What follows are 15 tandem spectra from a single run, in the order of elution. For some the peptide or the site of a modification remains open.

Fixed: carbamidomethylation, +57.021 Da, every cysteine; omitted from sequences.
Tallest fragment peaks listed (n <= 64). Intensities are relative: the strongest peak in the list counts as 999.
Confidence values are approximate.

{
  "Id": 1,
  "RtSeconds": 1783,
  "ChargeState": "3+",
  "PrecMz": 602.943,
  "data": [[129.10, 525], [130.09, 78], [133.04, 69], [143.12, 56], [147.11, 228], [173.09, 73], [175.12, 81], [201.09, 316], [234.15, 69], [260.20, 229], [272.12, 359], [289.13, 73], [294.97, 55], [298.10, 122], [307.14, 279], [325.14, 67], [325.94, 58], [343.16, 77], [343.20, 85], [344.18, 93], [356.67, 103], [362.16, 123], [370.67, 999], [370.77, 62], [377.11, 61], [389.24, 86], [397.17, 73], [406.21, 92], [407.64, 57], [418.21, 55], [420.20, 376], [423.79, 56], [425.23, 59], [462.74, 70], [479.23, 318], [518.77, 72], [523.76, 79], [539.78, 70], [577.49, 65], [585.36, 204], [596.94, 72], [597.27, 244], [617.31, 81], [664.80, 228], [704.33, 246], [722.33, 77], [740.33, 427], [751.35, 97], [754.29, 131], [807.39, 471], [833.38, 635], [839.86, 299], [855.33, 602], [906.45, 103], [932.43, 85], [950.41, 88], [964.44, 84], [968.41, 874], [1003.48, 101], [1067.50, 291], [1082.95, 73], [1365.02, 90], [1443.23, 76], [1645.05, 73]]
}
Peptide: KGSGGSEHVLTCDTACK
Confidence: very strong
Not ruled out: n/a
Theoretical neutral mass: 1805.8036 Da
Matched intensity: 53%
Neutral mass: 1805.807 Da
Marked peaks:
147.11 y(1)
307.14 y(2)
479.23 y(4)
754.29 y(6)
855.33 y(7)
968.41 y(8)
839.86 y(16)²⁺
740.33 b(8)
370.67 b(8)²⁺
420.20 b(9)²⁺
664.80 b(13)²⁺
129.10 y(1)-H2O
130.09 y(1)-NH3
289.13 y(2)-H2O
950.41 y(8)-H2O
362.16 b(8)-NH3²⁺
596.94 parent-H2O³⁺
597.27 parent-NH3³⁺
173.09 internal TA
377.11 internal TCD
133.04 immonium C(cam)
Another precursor seems to contribute: AEAVESAQAGDR (2+, m/z 602.28): y(1) 175.12, b(2) 201.09, b(3) 272.12, y(4) 418.21, y(7) 704.33, y(8) 833.38, y(10) 1003.48

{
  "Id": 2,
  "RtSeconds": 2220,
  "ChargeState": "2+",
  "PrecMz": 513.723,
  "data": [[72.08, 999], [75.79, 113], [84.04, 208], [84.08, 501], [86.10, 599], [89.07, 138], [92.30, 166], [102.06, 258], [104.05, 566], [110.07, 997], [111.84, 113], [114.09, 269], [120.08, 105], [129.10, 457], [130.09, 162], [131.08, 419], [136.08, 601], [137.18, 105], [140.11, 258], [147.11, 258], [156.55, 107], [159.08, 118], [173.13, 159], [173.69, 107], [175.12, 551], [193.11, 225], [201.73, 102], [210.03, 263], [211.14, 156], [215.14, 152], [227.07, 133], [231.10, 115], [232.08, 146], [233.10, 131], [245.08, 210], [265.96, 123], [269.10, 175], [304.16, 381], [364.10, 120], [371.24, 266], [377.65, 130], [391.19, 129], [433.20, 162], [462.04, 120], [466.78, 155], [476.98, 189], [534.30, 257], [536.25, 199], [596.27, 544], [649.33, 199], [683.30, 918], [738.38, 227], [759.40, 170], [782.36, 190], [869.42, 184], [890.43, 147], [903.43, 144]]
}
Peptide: EDVSYEER
Confidence: very strong
Not ruled out: n/a
Theoretical neutral mass: 1025.4302 Da
Matched intensity: 34%
Neutral mass: 1025.431 Da
Marked peaks:
175.12 y(1)
304.16 y(2)
433.20 y(3)
596.27 y(4)
683.30 y(5)
782.36 y(6)
245.08 b(2)
227.07 b(2)-H2O
102.06 a(1)
72.08 immonium V
84.04 immonium E-H2O
136.08 immonium Y

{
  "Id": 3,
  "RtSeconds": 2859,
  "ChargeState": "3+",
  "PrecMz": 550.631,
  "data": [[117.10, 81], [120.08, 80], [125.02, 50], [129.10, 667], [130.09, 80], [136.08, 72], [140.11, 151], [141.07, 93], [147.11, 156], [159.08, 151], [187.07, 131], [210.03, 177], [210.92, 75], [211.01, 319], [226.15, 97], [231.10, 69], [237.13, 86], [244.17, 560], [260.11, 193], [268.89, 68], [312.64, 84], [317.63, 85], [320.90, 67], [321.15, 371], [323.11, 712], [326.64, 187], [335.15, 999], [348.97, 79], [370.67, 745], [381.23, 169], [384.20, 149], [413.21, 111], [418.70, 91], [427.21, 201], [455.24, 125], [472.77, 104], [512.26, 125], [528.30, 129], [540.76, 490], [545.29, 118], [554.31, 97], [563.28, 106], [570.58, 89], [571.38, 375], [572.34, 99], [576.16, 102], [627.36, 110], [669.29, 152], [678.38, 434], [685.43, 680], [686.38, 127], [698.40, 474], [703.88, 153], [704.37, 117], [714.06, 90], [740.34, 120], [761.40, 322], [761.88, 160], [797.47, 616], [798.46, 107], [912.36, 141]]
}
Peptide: KDSGGSHALVAVFHPK
Confidence: very strong
Not ruled out: n/a
Theoretical neutral mass: 1648.8685 Da
Matched intensity: 49%
Neutral mass: 1648.871 Da
Marked peaks:
147.11 y(1)
244.17 y(2)
381.23 y(3)
528.30 y(4)
627.36 y(5)
698.40 y(6)
797.47 y(7)
703.88 y(14)²⁺
761.40 y(15)²⁺
669.29 b(7)
335.15 b(7)²⁺
740.34 b(8)
370.67 b(8)²⁺
427.21 b(9)²⁺
512.26 b(11)²⁺
129.10 y(1)-H2O
130.09 y(1)-NH3
226.15 y(2)-H2O
326.64 b(7)-NH3²⁺
418.70 b(9)-NH3²⁺
384.20 internal VFH
455.24 internal AVFH
120.08 immonium F

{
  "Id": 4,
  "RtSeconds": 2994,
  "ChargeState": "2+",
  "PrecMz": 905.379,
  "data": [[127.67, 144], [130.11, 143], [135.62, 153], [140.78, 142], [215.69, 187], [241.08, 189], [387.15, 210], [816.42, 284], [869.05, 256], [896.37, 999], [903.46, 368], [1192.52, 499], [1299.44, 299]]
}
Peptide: QEECACESSALQGAGGR
Confidence: strong
Not ruled out: n/a
Theoretical neutral mass: 1808.7418 Da
Matched intensity: 66%
Neutral mass: 1808.743 Da
Marked peaks:
816.42 y(9)
903.46 y(10)
1192.52 y(12)
387.15 b(3)
241.08 b(2)-NH3
896.37 parent-H2O²⁺

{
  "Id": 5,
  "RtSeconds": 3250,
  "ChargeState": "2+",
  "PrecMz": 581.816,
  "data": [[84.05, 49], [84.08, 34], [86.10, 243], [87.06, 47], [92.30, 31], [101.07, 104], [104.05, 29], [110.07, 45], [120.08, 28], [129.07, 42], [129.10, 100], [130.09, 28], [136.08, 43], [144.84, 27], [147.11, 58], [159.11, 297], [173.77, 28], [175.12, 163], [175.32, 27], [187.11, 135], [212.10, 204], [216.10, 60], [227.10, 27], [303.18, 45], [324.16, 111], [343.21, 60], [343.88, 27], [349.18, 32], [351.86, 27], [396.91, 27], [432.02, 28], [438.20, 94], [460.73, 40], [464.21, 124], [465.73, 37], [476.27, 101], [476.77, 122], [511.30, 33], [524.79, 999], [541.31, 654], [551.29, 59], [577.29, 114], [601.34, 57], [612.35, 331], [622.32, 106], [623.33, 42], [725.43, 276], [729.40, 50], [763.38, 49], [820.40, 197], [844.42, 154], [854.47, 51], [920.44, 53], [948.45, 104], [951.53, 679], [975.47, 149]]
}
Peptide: GGPPELAPTPAR
Confidence: very strong
Not ruled out: n/a
Theoretical neutral mass: 1161.6142 Da
Matched intensity: 62%
Neutral mass: 1161.617 Da
Marked peaks:
175.12 y(1)
343.21 y(3)
541.31 y(5)
612.35 y(6)
725.43 y(7)
854.47 y(8)
951.53 y(9)
476.27 y(9)²⁺
524.79 y(10)²⁺
212.10 b(3)
438.20 b(5)
551.29 b(6)
622.32 b(7)
87.06 a(2)
227.10 internal PE
324.16 internal PPE
84.05 immonium E-H2O
86.10 immonium L/I

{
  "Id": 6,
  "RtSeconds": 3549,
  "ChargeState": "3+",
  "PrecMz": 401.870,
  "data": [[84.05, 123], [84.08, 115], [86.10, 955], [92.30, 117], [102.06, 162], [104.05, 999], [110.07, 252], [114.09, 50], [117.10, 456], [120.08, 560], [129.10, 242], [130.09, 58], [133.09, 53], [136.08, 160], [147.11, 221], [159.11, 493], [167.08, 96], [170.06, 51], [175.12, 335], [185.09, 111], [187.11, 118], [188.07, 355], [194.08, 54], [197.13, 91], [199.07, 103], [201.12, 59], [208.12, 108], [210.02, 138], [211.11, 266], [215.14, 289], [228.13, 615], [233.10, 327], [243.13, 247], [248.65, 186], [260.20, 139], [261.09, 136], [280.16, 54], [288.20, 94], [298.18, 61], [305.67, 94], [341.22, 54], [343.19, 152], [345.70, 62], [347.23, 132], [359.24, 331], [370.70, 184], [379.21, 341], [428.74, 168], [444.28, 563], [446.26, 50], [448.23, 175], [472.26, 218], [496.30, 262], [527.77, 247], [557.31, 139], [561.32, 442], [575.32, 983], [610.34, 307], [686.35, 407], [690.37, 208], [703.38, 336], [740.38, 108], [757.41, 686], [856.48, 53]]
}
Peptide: MESVFNHAIR
Confidence: very strong
Not ruled out: n/a
Theoretical neutral mass: 1202.5866 Da
Matched intensity: 49%
Neutral mass: 1202.588 Da
Marked peaks:
175.12 y(1)
288.20 y(2)
359.24 y(3)
496.30 y(4)
248.65 y(4)²⁺
610.34 y(5)
305.67 y(5)²⁺
757.41 y(6)
379.21 y(6)²⁺
856.48 y(7)
428.74 y(7)²⁺
472.26 y(8)²⁺
261.09 b(2)
740.38 y(6)-NH3
370.70 y(6)-NH3²⁺
527.77 y(9)-H2O²⁺
233.10 a(2)
159.11 internal SV-CO
187.11 internal SV
84.05 immonium E-H2O
86.10 immonium L/I
102.06 immonium E
104.05 immonium M
110.07 immonium H
120.08 immonium F

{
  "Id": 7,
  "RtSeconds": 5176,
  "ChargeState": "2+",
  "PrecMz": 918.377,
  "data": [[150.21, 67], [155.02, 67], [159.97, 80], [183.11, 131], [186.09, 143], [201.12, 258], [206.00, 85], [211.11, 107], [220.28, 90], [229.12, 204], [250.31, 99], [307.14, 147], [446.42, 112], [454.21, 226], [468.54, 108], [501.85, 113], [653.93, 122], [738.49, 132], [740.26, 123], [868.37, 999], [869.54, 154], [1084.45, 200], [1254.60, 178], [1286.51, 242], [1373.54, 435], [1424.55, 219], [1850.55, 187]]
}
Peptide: EVFSSSDTDPDMAFCK
Confidence: strong
Not ruled out: n/a
Theoretical neutral mass: 1834.7390 Da
Matched intensity: 56%
Neutral mass: 1834.739 Da
Marked peaks:
307.14 y(2)
454.21 y(3)
868.37 y(7)
1084.45 y(9)
1286.51 y(11)
1373.54 y(12)
229.12 b(2)
211.11 b(2)-H2O
201.12 a(2)

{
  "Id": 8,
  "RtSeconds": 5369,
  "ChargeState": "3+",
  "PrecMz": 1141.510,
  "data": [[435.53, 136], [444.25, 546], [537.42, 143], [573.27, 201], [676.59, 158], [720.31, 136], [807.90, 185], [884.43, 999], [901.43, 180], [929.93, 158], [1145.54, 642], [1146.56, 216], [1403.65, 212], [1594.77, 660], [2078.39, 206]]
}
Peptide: GSTSQSTSGGLTENTSCPGPIEEPFEAQEPAEK
Confidence: weak
Not ruled out: n/a
Neutral mass: 3421.508 Da
Marked peaks:
444.25 y(4)
901.43 y(8)
1145.54 y(10)
573.27 y(10)²⁺
1403.65 y(12)
884.43 y(16)²⁺

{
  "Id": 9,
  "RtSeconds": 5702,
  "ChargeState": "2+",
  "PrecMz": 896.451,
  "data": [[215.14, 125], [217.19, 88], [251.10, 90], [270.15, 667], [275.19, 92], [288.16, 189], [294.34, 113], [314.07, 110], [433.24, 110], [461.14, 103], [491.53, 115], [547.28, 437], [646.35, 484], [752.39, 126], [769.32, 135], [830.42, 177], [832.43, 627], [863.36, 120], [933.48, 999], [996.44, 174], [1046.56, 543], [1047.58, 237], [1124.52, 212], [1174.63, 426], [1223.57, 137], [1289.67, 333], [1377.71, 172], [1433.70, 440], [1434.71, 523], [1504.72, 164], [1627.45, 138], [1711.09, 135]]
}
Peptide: SSLAGSDGALTWVNNATK
Confidence: very strong
Not ruled out: n/a
Theoretical neutral mass: 1790.8799 Da
Matched intensity: 71%
Neutral mass: 1790.887 Da
Marked peaks:
433.24 y(4)
547.28 y(5)
646.35 y(6)
832.43 y(7)
933.48 y(8)
1046.56 y(9)
1174.63 y(11)
1289.67 y(12)
1433.70 y(14)
1504.72 y(15)
288.16 b(3)
270.15 b(3)-H2O
215.14 internal LT
1434.71 y(14) 13C

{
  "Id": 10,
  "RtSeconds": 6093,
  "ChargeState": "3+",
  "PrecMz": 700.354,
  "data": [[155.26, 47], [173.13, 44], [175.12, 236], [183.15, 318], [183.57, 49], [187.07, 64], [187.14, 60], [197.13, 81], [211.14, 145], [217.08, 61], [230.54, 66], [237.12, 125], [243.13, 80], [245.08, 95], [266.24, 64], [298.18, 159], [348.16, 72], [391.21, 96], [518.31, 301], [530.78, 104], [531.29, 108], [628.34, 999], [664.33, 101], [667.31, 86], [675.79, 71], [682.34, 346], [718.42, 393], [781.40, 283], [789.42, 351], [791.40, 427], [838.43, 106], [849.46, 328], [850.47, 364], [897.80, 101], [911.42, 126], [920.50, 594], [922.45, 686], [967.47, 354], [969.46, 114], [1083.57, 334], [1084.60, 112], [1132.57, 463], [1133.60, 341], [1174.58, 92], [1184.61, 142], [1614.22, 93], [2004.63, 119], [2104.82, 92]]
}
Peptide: HCALSLVGEPIMYPEINR
Confidence: very strong
Not ruled out: n/a
Theoretical neutral mass: 2098.0340 Da
Matched intensity: 48%
Neutral mass: 2098.040 Da
Marked peaks:
175.12 y(1)
531.29 y(4)
628.34 y(5)
791.40 y(6)
922.45 y(7)
1132.57 y(9)
682.34 b(6)
781.40 b(7)
391.21 b(7)²⁺
838.43 b(8)
967.47 b(9)
664.33 b(6)-H2O
183.15 internal PI-CO
187.07 internal GE
211.14 internal PI
243.13 internal EI

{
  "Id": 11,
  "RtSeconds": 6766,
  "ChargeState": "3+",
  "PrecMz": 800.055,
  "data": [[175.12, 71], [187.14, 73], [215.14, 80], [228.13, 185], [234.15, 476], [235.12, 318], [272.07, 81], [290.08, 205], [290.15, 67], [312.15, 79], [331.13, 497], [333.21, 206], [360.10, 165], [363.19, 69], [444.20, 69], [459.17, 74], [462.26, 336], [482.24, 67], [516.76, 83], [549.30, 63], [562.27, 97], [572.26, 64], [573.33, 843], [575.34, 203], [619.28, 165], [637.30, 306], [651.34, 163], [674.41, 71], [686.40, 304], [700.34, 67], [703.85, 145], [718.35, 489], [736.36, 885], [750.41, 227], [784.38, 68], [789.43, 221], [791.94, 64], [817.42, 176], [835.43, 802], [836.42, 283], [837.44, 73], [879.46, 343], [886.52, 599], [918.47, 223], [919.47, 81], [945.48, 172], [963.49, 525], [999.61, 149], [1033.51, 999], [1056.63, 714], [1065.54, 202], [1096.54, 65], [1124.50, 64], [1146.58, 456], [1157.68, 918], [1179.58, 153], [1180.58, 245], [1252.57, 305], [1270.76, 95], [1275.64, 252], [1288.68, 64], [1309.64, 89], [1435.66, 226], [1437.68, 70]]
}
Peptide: HPSVESVVQCEIDEDVIEVSK
Confidence: very strong
Not ruled out: n/a
Theoretical neutral mass: 2397.1370 Da
Matched intensity: 54%
Neutral mass: 2397.143 Da
Marked peaks:
234.15 y(2)
333.21 y(3)
462.26 y(4)
575.34 y(5)
674.41 y(6)
789.43 y(7)
918.47 y(8)
1033.51 y(9)
1146.58 y(10)
1275.64 y(11)
1435.66 y(12)
718.35 y(12)²⁺
235.12 b(2)
637.30 b(6)
736.36 b(7)
835.43 b(8)
963.49 b(9)
482.24 b(9)²⁺
562.27 b(10)²⁺
1252.57 b(11)
619.28 b(6)-H2O
817.42 b(8)-H2O
945.48 b(9)-H2O
228.13 internal VQ
272.07 internal CE-H2O
290.08 internal CE
360.10 internal DED
459.17 internal DEDV
Another precursor seems to contribute: SDQLTGLSLLPLSEK (2+, m/z 800.95): b(3) 331.13, y(3) 363.19, y(5) 573.33, y(8) 886.52, y(9) 999.61, y(10) 1056.63, y(11) 1157.68, y(12) 1270.76

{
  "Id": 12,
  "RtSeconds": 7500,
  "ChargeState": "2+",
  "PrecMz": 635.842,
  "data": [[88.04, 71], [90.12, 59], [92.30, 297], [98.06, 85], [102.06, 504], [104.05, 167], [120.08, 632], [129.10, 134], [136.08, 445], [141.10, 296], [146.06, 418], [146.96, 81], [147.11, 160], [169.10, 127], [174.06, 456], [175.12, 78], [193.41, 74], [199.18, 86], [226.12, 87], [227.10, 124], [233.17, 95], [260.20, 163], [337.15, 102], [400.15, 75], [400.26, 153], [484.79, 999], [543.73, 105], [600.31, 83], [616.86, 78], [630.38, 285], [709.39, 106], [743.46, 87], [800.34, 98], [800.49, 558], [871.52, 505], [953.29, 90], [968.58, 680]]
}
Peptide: [Acetyl]-MEPAGLEQILK
Confidence: very strong
Not ruled out: n/a
Theoretical neutral mass: 1269.6639 Da
Matched intensity: 67%
Neutral mass: 1269.669 Da
Marked peaks:
147.11 y(1)
260.20 y(2)
630.38 y(5)
743.46 y(6)
800.49 y(7)
871.52 y(8)
968.58 y(9)
484.79 y(9)²⁺
174.06 b(1)
400.15 b(3)
129.10 y(1)-H2O
146.06 a(1)
141.10 internal PA-CO
169.10 internal PA
226.12 internal PAG
227.10 internal EP
102.06 immonium E
104.05 immonium M

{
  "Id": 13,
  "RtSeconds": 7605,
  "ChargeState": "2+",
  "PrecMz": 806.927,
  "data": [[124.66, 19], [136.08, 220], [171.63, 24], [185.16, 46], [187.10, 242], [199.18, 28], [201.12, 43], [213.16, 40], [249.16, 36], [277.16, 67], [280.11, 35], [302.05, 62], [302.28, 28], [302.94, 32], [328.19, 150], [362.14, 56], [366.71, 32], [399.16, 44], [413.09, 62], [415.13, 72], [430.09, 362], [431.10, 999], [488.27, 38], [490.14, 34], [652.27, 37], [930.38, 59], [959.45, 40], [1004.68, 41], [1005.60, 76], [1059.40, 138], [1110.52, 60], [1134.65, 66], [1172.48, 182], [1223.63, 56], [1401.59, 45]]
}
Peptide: LYIIYNMLEVADR
Confidence: strong
Not ruled out: n/a
Theoretical neutral mass: 1611.8331 Da
Matched intensity: 12%
Neutral mass: 1611.839 Da
Marked peaks:
1110.52 y(9)
1223.63 y(10)
277.16 b(2)
249.16 a(2)
136.08 immonium Y
Another precursor seems to contribute: VLDILEDYCMWR (2+, m/z 806.88): b(2) 213.16, b(3) 328.19, y(4) 652.27, y(7) 1059.40, y(8) 1172.48

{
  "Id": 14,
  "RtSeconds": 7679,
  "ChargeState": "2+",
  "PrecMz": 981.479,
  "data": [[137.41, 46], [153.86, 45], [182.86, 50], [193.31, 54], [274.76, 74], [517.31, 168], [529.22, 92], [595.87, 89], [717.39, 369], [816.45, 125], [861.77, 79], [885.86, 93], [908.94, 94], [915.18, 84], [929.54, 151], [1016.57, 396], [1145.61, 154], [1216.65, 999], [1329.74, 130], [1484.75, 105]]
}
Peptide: LLQNCSDDSLNVALPM[Oxidation]R
Confidence: weak
Not ruled out: n/a
Neutral mass: 1960.943 Da
Marked peaks:
816.45 y(7)
929.54 y(8)
1016.57 y(9)

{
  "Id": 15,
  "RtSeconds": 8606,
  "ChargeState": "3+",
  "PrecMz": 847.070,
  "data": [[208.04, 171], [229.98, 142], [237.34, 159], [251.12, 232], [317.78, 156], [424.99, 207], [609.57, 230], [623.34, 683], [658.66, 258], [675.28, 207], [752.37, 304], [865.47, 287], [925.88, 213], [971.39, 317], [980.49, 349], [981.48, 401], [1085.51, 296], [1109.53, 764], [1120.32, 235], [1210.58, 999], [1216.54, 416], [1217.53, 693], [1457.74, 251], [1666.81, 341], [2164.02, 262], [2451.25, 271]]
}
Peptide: FMLDHEESLNLTEDLESFLEK
Confidence: strong
Not ruled out: n/a
Theoretical neutral mass: 2538.1836 Da
Matched intensity: 54%
Neutral mass: 2538.188 Da
Marked peaks:
623.34 y(5)
752.37 y(6)
865.47 y(7)
980.49 y(8)
1109.53 y(9)
1210.58 y(10)
1216.54 b(10)
971.39 b(8)-H2O
251.12 a(2)
981.48 y(8) 13C

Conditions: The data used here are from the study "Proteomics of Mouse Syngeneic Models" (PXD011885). The sample is from Mus musculus. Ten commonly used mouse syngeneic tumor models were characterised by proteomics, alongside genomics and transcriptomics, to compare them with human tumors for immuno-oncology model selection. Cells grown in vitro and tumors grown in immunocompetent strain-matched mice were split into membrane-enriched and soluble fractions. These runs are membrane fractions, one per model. Lysis in 100 mM sodium carbonate; 20,000 g pellet as membrane fraction solubilised in RIPA; FASP digestion with trypsin/LysC; nano-LC C18 EASY-Spray column on Q Exactive, label-free (LFQ). Experimental condition: strain: CT26; tumor type: colorectal cancer; extract: membrane-enriched fraction. The protease used was trypsin. Spectra were acquired by HCD fragmentation; the instrument was Q Exactive.